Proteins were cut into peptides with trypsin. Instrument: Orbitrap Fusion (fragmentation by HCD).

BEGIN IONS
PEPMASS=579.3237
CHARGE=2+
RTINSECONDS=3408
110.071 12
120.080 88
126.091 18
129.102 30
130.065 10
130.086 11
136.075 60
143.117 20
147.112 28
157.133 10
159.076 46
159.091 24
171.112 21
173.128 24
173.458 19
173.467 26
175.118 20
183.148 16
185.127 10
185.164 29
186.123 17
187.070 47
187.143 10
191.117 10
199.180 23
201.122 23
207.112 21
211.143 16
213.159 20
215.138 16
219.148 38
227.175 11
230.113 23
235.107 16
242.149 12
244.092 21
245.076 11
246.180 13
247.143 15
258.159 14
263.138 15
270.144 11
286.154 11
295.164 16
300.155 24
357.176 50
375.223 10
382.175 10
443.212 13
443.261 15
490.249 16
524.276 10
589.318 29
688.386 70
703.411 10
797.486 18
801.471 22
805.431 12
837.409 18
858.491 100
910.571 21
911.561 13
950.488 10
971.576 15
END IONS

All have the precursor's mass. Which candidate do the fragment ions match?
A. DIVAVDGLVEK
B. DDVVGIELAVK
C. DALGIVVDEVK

C. Count of matched b and y ions: 2 for A, 2 for B and 13 for C.

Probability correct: 0.99
Identified fragments: [(129.10, "y_1-H2O"), (130.09, "y_1-NH3"), (147.11, "y_1"), (159.08, "a_2"), (187.07, "b_2"), (242.15, "int(ALG)"), (246.18, "y_2"), (286.15, "y_5-H2O 2+"), (295.16, "y_5 2+"), (300.16, "b_3"), (357.18, "b_4"), (375.22, "y_3"), (443.21, "int(VVDE)"), (490.25, "y_4"), (589.32, "y_5"), (688.39, "y_6"), (801.47, "y_7"), (858.49, "y_8"), (971.58, "y_9")]